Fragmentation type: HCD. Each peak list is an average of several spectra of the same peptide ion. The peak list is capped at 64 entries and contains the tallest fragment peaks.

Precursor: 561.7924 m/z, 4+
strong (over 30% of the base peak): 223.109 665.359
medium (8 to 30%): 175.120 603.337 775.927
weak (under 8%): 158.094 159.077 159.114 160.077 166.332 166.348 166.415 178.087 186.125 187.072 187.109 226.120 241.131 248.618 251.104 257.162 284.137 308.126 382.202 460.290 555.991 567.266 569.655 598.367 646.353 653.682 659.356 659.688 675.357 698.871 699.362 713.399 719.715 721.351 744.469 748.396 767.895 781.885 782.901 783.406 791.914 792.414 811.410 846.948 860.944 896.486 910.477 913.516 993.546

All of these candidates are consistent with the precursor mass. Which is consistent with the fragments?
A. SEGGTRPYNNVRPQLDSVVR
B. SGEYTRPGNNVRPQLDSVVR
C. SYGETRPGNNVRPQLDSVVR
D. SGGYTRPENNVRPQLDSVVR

SYGETRPGNNVRPQLDSVVR, labeled C.

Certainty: 99%
Fragment matches:
158.09: y1-NH3
159.08: int GE-CO
159.11: int SV-CO
175.12: y1
187.07: int GE
187.11: int SV
223.11: a2
226.12: int PQ
251.10: b2
257.16: y2-NH3
308.13: b3
460.29: y4
569.66: y15^3
603.34: y16^3
646.35: y17^3
665.36: y18^3
719.72: y19^3
775.93: y14^2
896.49: y8-NH3
913.52: y8